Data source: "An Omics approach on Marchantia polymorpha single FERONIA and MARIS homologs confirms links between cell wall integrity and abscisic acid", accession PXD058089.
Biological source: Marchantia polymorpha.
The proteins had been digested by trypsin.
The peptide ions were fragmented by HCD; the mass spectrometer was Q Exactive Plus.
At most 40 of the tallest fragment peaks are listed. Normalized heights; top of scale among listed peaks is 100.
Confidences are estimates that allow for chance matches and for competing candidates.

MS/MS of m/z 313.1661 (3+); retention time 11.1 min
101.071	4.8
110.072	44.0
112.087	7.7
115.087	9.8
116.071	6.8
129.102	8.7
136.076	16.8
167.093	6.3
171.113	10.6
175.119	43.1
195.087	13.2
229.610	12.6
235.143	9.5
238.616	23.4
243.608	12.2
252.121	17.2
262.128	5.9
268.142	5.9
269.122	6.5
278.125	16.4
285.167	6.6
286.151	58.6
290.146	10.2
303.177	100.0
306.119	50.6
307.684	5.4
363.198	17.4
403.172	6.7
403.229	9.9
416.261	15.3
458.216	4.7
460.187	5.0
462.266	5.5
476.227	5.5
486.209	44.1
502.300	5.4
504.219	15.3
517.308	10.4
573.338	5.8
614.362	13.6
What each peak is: 175.119 (y1); 303.177 (y2); 416.261 (y3); 517.308 (y4); 614.362 (y5); 307.684 (y5^2); 285.167 (y2-H2O); 286.151 (y2-NH3); 306.119 (b3-H2O); 403.172 (b4-H2O); 504.219 (b5-H2O); 167.093 (int. GH-CO); 195.087 (int. GH); 101.071 (Q immonium); 110.072 (H immonium); 112.087 (R-NH3 immonium)
Best hit: EGHPTIQR - 0.99
Error: -1.3 ppm
Bond coverage: 5 of 7
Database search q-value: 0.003
Order taken from the database: E1-H3